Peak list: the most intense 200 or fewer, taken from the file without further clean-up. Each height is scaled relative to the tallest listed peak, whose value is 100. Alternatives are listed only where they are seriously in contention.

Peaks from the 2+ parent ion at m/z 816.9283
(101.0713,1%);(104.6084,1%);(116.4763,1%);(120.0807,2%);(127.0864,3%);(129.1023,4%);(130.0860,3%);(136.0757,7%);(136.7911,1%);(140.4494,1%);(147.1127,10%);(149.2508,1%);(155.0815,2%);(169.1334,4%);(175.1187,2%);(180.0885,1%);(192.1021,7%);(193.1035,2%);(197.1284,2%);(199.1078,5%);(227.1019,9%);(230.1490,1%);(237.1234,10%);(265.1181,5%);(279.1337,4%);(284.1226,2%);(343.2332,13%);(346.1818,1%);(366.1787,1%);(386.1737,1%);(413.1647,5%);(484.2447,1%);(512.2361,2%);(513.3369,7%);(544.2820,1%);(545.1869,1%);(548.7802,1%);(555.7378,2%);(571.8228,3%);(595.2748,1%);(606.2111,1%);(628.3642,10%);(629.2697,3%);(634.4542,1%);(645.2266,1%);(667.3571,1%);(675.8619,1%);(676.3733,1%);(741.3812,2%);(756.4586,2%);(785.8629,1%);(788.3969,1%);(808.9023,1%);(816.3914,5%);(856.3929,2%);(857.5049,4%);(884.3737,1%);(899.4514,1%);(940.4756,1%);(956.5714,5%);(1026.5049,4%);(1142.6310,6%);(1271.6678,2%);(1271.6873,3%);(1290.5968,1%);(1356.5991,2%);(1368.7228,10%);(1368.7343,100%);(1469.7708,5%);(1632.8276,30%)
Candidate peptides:
  YTPEGEVTKN[+0.9840]GLPVK, 0.99
Elemental formula: C73H117N17O25
Calculated mass: 1631.8407 Da
Precursor error: +0.9 ppm
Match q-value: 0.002
Protein's organism: Danio rerio
Interpreted peaks: 129.1023 = y1-18 | 130.0860 = y1-17 | 136.0757 = Y immonium | 147.1127 = y1 | 169.1334 = internal PV-28 | 197.1284 = internal PV | 199.1078 = internal TP | 227.1019 = internal PE | 230.1490 = internal TK | 237.1234 = a2 | 265.1181 = b2 | 284.1226 = internal PEG | 343.2332 = y3 | 413.1647 = internal PEGE | 512.2361 = internal PEGEV | 513.3369 = y5 | 571.8228 = y11(2+) | 628.3642 = y6 | 675.8619 = y13-18(2+) | 756.4586 = y7 | 857.5049 = y8 | 956.5714 = y9 | 1142.6310 = y11 | 1271.6873 = y12 | 1368.7343 = y13 | 1469.7708 = y14

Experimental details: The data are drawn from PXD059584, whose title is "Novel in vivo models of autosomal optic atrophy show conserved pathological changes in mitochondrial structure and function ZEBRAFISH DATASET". Derived from Danio rerio. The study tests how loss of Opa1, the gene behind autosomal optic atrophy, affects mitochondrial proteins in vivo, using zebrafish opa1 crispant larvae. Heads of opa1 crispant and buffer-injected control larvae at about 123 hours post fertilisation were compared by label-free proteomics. Sample details: material: larval heads. Peptides were produced with trypsin as the protease. The mass spectrometer was Q Exactive. Multiply charged fragments may be listed at their singly charged m/z, since the data were charge-deconvoluted.